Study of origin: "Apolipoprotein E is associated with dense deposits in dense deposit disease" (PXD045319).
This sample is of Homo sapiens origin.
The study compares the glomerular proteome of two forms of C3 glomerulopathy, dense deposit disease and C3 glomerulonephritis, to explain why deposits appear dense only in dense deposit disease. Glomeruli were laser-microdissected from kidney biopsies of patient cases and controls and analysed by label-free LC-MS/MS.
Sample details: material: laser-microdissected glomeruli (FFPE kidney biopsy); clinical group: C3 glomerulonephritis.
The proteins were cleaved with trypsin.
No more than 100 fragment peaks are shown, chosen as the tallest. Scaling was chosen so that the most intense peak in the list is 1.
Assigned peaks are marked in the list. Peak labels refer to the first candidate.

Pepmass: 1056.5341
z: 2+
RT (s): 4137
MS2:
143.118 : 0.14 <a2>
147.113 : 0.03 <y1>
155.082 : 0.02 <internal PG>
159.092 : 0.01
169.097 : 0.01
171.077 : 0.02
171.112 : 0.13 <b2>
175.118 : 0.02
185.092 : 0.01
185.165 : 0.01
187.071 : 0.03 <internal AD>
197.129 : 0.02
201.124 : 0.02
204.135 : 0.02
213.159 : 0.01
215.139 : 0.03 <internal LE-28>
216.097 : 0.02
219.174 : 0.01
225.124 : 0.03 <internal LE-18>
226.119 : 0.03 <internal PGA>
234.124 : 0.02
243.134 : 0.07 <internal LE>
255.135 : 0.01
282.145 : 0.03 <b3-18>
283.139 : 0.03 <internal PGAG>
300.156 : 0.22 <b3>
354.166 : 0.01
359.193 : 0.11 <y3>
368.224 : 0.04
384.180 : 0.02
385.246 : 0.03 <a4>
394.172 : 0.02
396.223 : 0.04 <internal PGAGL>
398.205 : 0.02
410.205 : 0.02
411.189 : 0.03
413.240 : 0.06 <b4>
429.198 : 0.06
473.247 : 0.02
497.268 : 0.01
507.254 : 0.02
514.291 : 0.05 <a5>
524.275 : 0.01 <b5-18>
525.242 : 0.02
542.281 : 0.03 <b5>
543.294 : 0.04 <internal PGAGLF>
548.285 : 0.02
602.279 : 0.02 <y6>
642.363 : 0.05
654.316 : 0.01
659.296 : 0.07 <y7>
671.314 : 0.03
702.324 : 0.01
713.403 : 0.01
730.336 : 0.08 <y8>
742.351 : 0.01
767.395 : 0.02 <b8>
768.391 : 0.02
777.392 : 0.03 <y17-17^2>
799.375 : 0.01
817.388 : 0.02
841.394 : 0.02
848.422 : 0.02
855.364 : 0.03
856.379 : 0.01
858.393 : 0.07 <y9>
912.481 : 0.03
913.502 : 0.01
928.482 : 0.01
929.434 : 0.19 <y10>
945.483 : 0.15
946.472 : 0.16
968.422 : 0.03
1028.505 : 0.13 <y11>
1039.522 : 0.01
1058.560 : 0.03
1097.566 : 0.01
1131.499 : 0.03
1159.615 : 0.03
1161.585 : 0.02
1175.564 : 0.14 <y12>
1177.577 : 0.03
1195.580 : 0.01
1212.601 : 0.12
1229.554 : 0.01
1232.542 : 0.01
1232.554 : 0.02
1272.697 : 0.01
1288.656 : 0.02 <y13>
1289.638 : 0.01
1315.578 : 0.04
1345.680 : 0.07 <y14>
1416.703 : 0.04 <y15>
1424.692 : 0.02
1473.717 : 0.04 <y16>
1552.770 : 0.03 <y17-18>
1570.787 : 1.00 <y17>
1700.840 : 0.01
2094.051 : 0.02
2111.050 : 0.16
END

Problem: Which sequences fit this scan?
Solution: GLELEPGAGLFVAQAGGADPDK
Conf.: firm, 99%
Looks chimeric with: NFPPSQDASGDLYTTSSQLTLPATQC(cam)LAGK, charge 3, m/z 1056.84; its peaks: y2 (204.135) | y5 (548.285) | b6 (671.314) | y9 (945.483) | y10 (1058.560) | y11 (1159.615) | y12 (1272.697)